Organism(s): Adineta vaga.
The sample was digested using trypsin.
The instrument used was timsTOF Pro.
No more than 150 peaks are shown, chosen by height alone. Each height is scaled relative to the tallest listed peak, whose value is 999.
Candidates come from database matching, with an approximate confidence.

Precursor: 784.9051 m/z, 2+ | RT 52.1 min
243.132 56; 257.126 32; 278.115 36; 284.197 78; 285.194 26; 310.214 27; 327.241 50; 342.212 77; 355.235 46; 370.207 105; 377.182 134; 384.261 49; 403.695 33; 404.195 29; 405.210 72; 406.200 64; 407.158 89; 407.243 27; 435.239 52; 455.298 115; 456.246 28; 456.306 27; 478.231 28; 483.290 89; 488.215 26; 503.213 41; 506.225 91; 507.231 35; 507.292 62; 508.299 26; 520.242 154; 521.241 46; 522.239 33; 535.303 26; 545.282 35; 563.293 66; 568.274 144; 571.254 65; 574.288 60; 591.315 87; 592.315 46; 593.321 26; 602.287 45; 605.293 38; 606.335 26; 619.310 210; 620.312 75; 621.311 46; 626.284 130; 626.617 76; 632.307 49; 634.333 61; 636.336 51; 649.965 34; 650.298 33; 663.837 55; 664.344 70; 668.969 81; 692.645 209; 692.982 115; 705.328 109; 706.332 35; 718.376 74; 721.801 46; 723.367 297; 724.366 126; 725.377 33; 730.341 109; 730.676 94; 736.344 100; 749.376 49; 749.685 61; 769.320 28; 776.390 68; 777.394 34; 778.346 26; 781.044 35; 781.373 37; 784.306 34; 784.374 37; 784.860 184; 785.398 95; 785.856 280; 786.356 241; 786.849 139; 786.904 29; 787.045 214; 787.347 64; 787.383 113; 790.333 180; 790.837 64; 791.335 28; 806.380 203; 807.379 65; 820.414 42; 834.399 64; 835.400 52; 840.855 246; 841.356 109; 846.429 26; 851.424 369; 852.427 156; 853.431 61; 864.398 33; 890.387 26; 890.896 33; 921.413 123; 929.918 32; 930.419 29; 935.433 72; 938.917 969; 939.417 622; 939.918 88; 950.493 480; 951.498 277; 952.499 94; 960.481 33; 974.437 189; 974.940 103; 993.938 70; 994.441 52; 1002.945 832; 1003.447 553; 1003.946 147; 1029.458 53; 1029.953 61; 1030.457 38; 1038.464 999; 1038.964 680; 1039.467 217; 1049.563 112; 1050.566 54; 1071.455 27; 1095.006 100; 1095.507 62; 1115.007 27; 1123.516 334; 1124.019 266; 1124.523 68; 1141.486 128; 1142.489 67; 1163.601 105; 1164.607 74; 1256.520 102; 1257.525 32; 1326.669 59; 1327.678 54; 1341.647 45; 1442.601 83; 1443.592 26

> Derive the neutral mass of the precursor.
1567.796 Da = 2 × (m/z − 1.00728).

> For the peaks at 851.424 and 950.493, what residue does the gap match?
Spacing 99.069 -> valine (V), residue mass 99.068.

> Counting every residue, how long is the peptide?
A total of 13 residues.

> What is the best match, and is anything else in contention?
IEYNVVQSENFVK
Estimated confidence: 99%

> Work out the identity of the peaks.
507.292 = y4; 636.336 = y5; 723.367 = y6; 851.424 = y7; 950.493 = y8; 1049.563 = y9; 1163.601 = y10; 1326.669 = y11; 663.837 = y11 2+; 243.132 = b2; 406.200 = b3; 520.242 = b4; 619.310 = b5; 718.376 = b6; 846.429 = b7; 834.399 = y7-NH3; 503.213 = b4-NH3; 602.287 = b5-NH3; 591.315 = a5; 776.390 = precursor-NH3 2+; 377.182 = int. YNV; 407.158 = int. EYN; 506.225 = int. EYNV; 507.231 = int. EYNV iso1; 508.299 = y4 iso1; 521.241 = b4 iso1; 592.315 = a5 iso1; 593.321 = a5 iso2; 620.312 = b5 iso1; 621.311 = b5 iso2; 664.344 = y11 2+ iso1; 724.366 = y6 iso1; 835.400 = y7-NH3 iso1; 852.427 = y7 iso1; 853.431 = y7 iso2; 951.498 = y8 iso1; 952.499 = y8 iso2; 1050.566 = y9 iso1; 1164.607 = y10 iso1; 1327.678 = y11 iso1

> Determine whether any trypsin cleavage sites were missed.
Count: 0.